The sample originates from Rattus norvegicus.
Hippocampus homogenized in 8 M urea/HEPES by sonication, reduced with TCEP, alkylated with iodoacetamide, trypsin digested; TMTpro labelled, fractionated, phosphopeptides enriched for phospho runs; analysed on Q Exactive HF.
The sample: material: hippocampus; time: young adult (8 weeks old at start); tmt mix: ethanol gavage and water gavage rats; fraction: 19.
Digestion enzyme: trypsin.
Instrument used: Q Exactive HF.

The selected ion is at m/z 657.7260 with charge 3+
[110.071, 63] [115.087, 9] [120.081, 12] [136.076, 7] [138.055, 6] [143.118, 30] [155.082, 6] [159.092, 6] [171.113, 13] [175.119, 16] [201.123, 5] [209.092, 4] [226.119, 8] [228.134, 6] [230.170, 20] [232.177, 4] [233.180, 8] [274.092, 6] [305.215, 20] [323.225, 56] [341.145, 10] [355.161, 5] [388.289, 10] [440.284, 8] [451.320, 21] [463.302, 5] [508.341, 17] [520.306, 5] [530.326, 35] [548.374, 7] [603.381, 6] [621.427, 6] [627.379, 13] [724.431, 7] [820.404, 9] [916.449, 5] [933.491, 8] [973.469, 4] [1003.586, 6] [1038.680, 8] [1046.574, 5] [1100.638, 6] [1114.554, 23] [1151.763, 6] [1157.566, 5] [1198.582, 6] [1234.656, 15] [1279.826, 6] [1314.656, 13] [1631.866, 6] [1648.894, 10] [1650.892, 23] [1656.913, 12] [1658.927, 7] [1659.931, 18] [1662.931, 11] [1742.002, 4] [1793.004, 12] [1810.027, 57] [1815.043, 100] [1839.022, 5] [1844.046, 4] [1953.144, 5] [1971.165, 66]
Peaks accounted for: 175.119 y1; 820.404 y6; 933.491 y7; 1046.574 y8; 1234.656 y10; 463.302 b3 2+; 1038.680 b4; 1151.763 b5; 1279.826 b6; 1971.165 precursor; 120.081 immonium F; 305.215 cleaved tag
Proposed peptide: (tmtpro)-K(tmtpro)STILQQQFNR
P(correct): 0.90
Alternatives: nothing close
Modified residues: a TMTpro tag on the N-terminus and a TMTpro tag on K1 | Elemental formula: C75[13C]14H149N21[15N]4O24 | Matched intensity: 19% | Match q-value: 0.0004 | Protein match: Talin 2 (Tln2, D3ZA84) | Protein positions: 433-443 | Taxon: Rattus norvegicus